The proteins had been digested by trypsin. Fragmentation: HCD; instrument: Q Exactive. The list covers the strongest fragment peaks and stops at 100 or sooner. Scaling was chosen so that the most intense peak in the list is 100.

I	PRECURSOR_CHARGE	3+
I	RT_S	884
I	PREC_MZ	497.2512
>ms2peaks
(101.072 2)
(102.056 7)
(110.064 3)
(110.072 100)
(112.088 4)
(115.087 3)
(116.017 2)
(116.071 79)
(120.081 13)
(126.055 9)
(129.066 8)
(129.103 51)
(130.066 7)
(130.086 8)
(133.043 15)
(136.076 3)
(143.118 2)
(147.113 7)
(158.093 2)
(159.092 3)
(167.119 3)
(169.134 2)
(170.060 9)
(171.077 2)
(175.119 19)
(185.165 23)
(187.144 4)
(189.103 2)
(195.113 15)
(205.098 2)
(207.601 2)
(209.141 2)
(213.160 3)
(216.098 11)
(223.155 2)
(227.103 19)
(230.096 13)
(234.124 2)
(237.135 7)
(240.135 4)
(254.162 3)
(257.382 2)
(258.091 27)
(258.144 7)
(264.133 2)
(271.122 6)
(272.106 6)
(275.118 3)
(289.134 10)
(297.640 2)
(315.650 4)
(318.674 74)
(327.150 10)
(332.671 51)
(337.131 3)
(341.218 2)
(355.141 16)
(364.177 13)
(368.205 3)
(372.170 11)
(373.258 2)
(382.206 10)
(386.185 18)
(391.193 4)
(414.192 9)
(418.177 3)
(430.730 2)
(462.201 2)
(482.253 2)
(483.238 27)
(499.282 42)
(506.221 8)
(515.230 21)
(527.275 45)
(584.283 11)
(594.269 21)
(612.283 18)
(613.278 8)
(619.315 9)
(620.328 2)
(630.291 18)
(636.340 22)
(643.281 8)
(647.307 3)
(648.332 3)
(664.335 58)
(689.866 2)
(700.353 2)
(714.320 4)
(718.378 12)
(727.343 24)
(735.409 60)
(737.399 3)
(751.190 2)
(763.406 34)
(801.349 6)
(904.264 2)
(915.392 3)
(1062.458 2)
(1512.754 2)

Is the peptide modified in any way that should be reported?
Yes, carbamidomethylation on C3 and carbamidomethylation on C9.

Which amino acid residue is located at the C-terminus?
Proline, i.e. P.

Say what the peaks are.
Imm-E 102.056, Imm-H 110.072, Imm-R-NH3 112.088, y(1) 116.071, Imm-C(cam) 133.043, internal PP-CO 167.119, internal PP 195.113, b(3)++ 207.601, y(2)-H2O 227.103, internal PC[Carbamidomethyl]-CO 230.096, b(2)-NH3 237.135, internal KE-H2O 240.135, b(2) 254.162, internal PC[Carbamidomethyl] 258.091, internal KE 258.144, internal C[Carbamidomethyl]K 289.134, y(5)++ 315.650, b(5)++ 332.671, internal PPC[Carbamidomethyl] 355.141, y(6)++ 364.177, b(6)++ 382.206, internal PC[Carbamidomethyl]K 386.185, b(3) 414.192, internal C[Carbamidomethyl]KE 418.177, b(7)++ 430.730, internal PPC[Carbamidomethyl]K 483.238, a(4) 499.282, y(4)-H2O 515.230, b(4) 527.275, y(5)-H2O 612.283, y(5) 630.291, a(5) 636.340, b(5)-NH3 647.307, b(5) 664.335, y(6) 727.343, a(6) 735.409, b(6) 763.406

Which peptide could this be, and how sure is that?
RPC[Carbamidomethyl]LHVPPC[Carbamidomethyl]KEP (0.99)

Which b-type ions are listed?
b2, b3, b4, b5, b6 and b7.

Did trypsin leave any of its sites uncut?
The sequence shows 1: after K10.

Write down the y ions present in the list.
y1, y5 and y6.